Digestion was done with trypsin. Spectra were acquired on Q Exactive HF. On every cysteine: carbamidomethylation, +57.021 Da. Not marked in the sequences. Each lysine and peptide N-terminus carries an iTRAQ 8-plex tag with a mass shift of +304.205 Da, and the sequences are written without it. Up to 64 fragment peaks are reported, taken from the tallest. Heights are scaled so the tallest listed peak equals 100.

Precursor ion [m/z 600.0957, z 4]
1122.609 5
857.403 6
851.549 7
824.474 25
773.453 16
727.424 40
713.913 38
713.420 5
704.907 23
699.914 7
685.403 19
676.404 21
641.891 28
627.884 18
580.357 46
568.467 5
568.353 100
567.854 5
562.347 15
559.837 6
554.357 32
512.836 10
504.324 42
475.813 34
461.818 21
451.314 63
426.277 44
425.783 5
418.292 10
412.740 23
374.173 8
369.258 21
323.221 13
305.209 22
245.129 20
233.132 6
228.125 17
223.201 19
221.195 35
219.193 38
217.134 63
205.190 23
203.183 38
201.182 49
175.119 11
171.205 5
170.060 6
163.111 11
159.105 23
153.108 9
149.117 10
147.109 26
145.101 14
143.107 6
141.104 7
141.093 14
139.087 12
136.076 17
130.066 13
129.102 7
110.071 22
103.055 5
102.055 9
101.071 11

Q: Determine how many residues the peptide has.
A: 13 residues long.

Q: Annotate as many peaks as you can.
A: 101.071: immonium Q | 102.055: immonium E | 217.134: int. FP-CO | 245.129: int. FP | 305.209: whole tag | 369.258: b1++ | 412.740: y4++ | 426.277: b2++ | 451.314: y1 | 475.813: b3++ | 504.324: b4++ | 559.837: b5-NH3++ | 562.347: y2-H2O | 568.353: b5++ | 580.357: y2 | 641.891: b6++ | 676.404: b7-H2O++ | 685.403: b7++ | 704.907: b8-H2O++ | 713.913: b8++ | 727.424: y3 | 824.474: y4 | 851.549: b2

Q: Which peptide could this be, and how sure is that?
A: KNVGQFSGFPFEK
Assignment confidence: almost certain, 99%

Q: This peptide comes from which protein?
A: SAP domain-containing protein (A0A8C2SI64), residues 128 to 140; number of other genes with the same peptide: 5.